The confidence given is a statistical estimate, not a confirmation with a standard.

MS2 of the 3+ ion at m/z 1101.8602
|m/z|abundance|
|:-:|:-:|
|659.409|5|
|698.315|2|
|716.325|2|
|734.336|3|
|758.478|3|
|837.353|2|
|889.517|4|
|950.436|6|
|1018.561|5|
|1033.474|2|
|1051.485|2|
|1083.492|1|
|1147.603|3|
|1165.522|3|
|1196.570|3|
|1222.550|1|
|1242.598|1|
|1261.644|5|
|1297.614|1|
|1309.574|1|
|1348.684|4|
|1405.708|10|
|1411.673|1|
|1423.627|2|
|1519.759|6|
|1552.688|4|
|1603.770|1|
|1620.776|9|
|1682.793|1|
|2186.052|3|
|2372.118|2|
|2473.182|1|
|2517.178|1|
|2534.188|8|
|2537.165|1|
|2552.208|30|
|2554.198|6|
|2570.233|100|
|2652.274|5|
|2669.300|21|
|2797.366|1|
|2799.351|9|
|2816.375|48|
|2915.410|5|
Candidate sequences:
#1 N[+0.9840]GDTVFVPTGEWHEITNGSNEEMVAVQITK	0.75
#2 NGDTVFVPTGEWHEITNGSNEEMVAVQITK picked at isotope +1	0.10
Either deamidation, or the instrument picked a heavier isotope.
Protein's organism: Clostridioides difficile
Measured neutral mass: 3302.559 Da
Fragment ions, taking the likeliest candidate: y6 659.409; b7-H2O 716.325; b7 734.336; y7 758.478; y8 889.517; y9 1018.561; y10 1147.603; y11 1261.644; y12 1348.684; y13 1405.708; b13-H2O 1423.627; y14 1519.759; b14-H2O 1552.688; y15-NH3 1603.770; y15 1620.776; y19 2186.052; y21 2372.118; y22 2473.182; y23-H2O 2552.208; y23 2570.233; y24-NH3 2652.274; y24 2669.300; y25-NH3 2799.351; y25 2816.375; y26 2915.410

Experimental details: The sample was obtained from Clostridioides difficile 630. Experimental condition: strain: 630; method: 15N metabolic labelling; ZIC-HILIC fractionation; nanoLC FT-ICR MS/MS. Proteolysis was carried out with trypsin.